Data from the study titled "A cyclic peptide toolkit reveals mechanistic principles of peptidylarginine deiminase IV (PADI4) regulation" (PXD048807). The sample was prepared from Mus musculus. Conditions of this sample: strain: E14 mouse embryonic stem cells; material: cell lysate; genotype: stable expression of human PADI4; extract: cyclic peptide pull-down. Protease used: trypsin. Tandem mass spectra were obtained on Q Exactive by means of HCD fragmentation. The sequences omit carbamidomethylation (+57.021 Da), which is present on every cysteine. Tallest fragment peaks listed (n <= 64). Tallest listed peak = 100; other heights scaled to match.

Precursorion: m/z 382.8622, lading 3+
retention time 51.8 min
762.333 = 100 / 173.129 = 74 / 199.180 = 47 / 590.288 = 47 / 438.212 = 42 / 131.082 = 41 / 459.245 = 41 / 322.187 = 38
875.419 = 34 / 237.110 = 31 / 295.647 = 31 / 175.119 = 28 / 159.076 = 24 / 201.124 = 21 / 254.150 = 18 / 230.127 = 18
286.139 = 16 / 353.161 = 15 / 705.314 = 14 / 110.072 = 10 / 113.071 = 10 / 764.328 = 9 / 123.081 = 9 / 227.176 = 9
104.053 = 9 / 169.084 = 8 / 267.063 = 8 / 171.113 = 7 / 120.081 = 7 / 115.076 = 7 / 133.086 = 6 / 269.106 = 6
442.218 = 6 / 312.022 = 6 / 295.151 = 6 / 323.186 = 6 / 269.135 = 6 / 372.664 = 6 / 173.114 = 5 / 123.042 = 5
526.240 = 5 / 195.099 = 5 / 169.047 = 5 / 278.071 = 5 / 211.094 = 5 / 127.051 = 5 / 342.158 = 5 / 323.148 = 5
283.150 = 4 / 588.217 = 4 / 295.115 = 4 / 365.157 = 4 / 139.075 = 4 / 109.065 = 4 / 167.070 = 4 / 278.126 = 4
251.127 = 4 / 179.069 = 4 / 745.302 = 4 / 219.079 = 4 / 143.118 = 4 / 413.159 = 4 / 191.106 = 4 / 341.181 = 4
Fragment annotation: 762.333: y6 | 173.129: int. SL-28 | 199.180: int. LL-28 | 590.288: y4 | 438.212: y7^2+ | 131.082: a2 | 459.245: y3 | 322.187: y2 | 875.419: y7 | 295.647: y4^2+ | 175.119: y1 | 159.076: b2 | 201.124: int. SL | 254.150: b3-18 | 230.127: y3^2+ | 286.139: int. LGD | 353.161: y5^2+ | 705.314: y5 | 110.072: imm H | 227.176: int. LL | 104.053: imm M | 171.113: int. LG | 120.081: imm F | 269.106: int. MH | 442.218: y3-17 | 372.664: y6-18^2+ | 745.302: y6-17 | 143.118: int. LG-28
Proposed peptide: ASLLGDMHFR
Conf.: 99%
Other possibilities: nothing close
Modified residues: none
Calculated mass: 1145.5652 Da
Bond coverage: 8 of 9
Taxon: Mus musculus
Residues the ladder does not order: A1-S2